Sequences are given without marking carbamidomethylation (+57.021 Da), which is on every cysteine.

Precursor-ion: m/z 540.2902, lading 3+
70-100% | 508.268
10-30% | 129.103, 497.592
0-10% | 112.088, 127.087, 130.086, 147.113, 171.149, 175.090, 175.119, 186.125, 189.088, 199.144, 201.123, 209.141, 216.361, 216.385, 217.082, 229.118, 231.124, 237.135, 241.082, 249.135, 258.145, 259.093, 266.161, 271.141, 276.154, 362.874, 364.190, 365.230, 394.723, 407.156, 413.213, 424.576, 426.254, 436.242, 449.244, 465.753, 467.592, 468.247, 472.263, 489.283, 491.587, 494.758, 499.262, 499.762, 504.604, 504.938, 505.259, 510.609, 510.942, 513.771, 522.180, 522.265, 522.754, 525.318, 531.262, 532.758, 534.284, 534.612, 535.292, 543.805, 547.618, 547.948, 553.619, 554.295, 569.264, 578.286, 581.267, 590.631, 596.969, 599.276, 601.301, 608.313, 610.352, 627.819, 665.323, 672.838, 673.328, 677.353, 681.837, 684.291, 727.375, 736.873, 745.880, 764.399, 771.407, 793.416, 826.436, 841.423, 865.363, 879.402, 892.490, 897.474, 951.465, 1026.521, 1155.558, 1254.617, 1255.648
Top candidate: KHVVEEAVKGEHEK (near certain, 99%)
Molecular formula: C70H115N21O23 | Calculated monoisotopic mass: 1617.8475 Da | Intensity explained: 31% | Source protein: Uncharacterized protein (Esi_0152_0044, D8LFX3) | Location: 7-20 | Measured neutral mass: 1617.849 Da
Annotated peaks: y1-H2O 129.10, y1-NH3 130.09, y1 147.11, b2-NH3 249.14, y2-H2O 258.15, b2 266.16, y2 276.15, y6²⁺ 364.19, b3 365.23, y3 413.21, y8²⁺ 449.24, y13³⁺ 497.59, y9-NH3²⁺ 505.26, y9²⁺ 513.77, p-H2O³⁺ 534.28, p-NH3³⁺ 534.61, y10²⁺ 578.29, y5-H2O 581.27, y5 599.28, y11²⁺ 627.82, y12²⁺ 677.35, y6 727.38, b13²⁺ 736.87, y13²⁺ 745.88, b7 793.42, y7 826.44, b8 892.49, y8 897.47, y9 1026.52, y10 1155.56, y11 1254.62

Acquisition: The sample comes from Ectocarpus siliculosus. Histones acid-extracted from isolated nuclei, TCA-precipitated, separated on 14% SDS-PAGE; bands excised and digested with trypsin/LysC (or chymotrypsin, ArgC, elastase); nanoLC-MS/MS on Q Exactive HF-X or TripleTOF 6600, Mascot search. Recorded for this sample: strain: Ec32; material: histones from isolated nuclei; extract: acid-extracted histones, SDS-PAGE gel band, protease digest. The digesting enzyme was trypsin. Recorded with HCD fragmentation (instrument: Q Exactive HF-X).